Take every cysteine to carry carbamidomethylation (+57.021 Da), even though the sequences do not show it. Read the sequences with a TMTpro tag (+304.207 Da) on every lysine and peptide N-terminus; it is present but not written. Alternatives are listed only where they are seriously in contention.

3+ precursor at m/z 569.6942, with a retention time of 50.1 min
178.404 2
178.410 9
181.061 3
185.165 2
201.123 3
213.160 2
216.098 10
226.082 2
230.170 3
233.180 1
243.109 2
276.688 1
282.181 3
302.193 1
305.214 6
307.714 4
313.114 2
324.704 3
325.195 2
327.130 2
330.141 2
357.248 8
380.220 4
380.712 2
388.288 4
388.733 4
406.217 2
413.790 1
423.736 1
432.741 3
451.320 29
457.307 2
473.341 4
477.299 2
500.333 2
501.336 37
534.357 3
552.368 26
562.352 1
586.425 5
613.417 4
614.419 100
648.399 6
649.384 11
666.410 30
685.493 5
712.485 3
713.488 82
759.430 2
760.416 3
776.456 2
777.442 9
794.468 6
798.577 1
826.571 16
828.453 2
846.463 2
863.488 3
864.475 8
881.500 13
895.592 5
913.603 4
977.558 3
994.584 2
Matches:
  PVLVLSQNTK - 99%
Modifications: only the fixed ones
Share of listed intensity explained: 85%
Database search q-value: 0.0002
Species: Homo sapiens
Measured neutral mass: 1706.061 Da
Stretches of unproven order: P1-V2
What each peak is: 185.17 VL-CO internal, 201.12 LS internal, 213.16 VL internal, 216.10 SQ internal, 243.11 QN internal, 276.69 y2 2+, 305.21 cleaved tag, 324.70 y3-H2O 2+, 325.20 y3-NH3 2+, 330.14 SQN internal, 388.73 y4-H2O 2+, 432.74 y5-NH3 2+, 451.32 y1, 473.34 a2, 501.34 b2, 534.36 y2-H2O, 552.37 y2, 586.43 a3, 614.42 b3, 648.40 y3-H2O, 649.38 y3-NH3, 666.41 y3, 685.49 a4, 713.49 b4, 776.46 y4-H2O, 777.44 y4-NH3, 794.47 y4, 798.58 a5, 826.57 b5, 863.49 y5-H2O, 864.48 y5-NH3, 881.50 y5, 895.59 b6-H2O, 913.60 b6, 977.56 y6-NH3, 994.58 y6

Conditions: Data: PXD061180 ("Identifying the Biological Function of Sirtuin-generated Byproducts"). Species of origin: Homo sapiens. Sample conditions: strain: HCT116; material: cell lysate; extract: soluble fraction after 48-58 °C heat gradient; multiplexed treatments: water control, O-acetyl-ADP-ribose, ADP-ribose, nicotinamide, NAD, AMP (1 mM each). Protein digestion was performed with trypsin. Spectra were acquired by HCD fragmentation; the instrument was Orbitrap Fusion Lumos.